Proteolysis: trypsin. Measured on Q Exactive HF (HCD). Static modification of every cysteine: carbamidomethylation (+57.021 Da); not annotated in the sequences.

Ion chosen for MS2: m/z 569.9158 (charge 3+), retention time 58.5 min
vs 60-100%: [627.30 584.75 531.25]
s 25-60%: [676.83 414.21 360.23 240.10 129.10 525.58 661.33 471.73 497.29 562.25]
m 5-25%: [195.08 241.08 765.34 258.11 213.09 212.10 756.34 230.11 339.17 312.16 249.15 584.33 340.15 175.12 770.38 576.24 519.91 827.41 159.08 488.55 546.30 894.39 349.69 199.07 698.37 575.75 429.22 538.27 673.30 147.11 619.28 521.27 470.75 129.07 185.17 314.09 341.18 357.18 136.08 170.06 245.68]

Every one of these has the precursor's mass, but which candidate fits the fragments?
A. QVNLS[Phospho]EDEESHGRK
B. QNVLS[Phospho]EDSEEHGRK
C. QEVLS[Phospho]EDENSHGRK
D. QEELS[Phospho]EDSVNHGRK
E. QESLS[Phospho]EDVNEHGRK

Best fit: C
Ion matches (b and y): 5 for A, 4 for B, 12 for C, 5 for D and 5 for E.

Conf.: 99%
Annotation: 147.11 -> y1, 360.23 -> y3, 497.29 -> y4, 249.15 -> y4++, 584.33 -> y5, 698.37 -> y6, 349.69 -> y6++, 827.41 -> y7, 414.21 -> y7++, 471.73 -> y8++, 258.11 -> b2, 357.18 -> b3, 129.10 -> y1-H2O, 341.18 -> y6-NH3++, 627.30 -> y11-H3PO4++, 676.83 -> y12-H3PO4++, 240.10 -> b2-H2O, 241.08 -> b2-NH3, 339.17 -> b3-H2O, 340.15 -> b3-NH3, 230.11 -> a2